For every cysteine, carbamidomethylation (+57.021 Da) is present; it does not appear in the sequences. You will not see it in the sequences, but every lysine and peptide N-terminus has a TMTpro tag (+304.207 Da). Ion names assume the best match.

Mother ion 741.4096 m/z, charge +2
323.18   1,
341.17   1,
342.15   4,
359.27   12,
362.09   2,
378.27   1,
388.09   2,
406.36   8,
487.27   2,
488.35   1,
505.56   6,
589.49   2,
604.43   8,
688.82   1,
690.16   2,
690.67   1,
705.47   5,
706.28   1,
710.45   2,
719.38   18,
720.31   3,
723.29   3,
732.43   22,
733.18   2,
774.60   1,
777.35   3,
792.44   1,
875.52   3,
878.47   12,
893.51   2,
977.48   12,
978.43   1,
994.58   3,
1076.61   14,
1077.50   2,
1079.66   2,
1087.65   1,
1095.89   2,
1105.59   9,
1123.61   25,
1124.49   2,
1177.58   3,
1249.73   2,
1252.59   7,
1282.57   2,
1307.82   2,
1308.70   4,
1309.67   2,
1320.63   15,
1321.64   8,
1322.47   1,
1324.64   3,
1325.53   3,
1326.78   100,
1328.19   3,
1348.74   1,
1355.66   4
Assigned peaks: 359.27 y3 | 777.35 y7 | 878.47 y8 | 977.48 y9 | 1076.61 y10 | 406.36 b1 | 505.56 b2 | 604.43 b3 | 705.47 b4 | 994.58 b7 | 1123.61 b8 | 342.15 y3-NH3 | 875.52 b6-H2O | 1105.59 b8-H2O | 732.43 parent-H2O 2+ | 706.28 b4 13C | 978.43 y9 13C | 1077.50 y10 13C | 1124.49 b8 13C
Peptide: TVVTSTTEPSR
Conf.: 0.99
Alternatives: none found
Modifications: only the fixed ones
Chemical formula: C56[13C]7H109N15[15N]2O23
Calculated mass: 1480.8058 Da
Precursor mass error: -0.8 ppm
Explained intensity: 42%
Backbone bonds with an ion: 6 of 10
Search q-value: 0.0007
Source protein: Glucosidase 2 subunit beta (Prkcsh, O08795)
Protein's organism: Mus musculus
Termini: one end was not made by the enzyme
Order taken from the database: S5-T7, P9-R11

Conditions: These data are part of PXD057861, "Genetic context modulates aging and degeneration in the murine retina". Species of origin: Mus musculus. Experimental condition: material: retina; mixed conditions: nine mouse strains at 4, 12 and 18 months, both sexes, plus pooled carrier channel. Digestion of the proteins employed trypsin. Fragmentation was carried out by CID, with Orbitrap Eclipse as the instrument. Expect fragment mass errors of up to 0.5 m/z.